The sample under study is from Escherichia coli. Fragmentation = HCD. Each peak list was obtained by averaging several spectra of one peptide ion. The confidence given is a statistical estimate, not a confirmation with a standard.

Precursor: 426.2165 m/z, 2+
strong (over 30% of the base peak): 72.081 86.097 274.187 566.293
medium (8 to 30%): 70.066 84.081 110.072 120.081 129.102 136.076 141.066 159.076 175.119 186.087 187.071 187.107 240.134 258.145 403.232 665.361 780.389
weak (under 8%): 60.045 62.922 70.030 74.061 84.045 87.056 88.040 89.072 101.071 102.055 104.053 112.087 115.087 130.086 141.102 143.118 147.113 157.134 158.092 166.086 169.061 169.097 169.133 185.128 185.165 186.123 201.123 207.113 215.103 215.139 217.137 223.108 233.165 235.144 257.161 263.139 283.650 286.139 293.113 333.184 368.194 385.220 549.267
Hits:
1. AN(deam)VYEVR | 99%
Modifications: deamidation on N2 | Elemental formula: C37H58N10O13 | Calculated monoisotopic mass: 850.4185 Da | Explained intensity: 66% | Bond coverage: 6 of 6 | Protein match: 5-methyltetrahydropteroyltriglutamate--homocysteine methyltransferase (metE, P25665) | Position in protein: 407-413 | Residues whose order the peaks leave open: none
Annotated peaks: {"y1": 175.119, "y2": 274.187, "y3": 403.232, "y4": 566.293, "y4^2": 283.650, "y5": 665.361, "y5^2": 333.184, "y6": 780.389, "b2": 187.071, "b3": 286.139, "y1-NH3": 158.092, "y2-NH3": 257.161, "y3-H2O": 385.220, "y4-NH3": 549.267, "b2-H2O": 169.061, "a2": 159.076, "a3": 258.145, "internal N(deam)V-CO": 187.107, "internal N(deam)V": 215.103, "internal VY-CO": 235.144, "internal VY": 263.139, "internal YE": 293.113, "imm. V": 72.081, "imm. E-H2O": 84.045, "imm. E": 102.055, "imm. R-NH3": 112.087, "imm. Y": 136.076}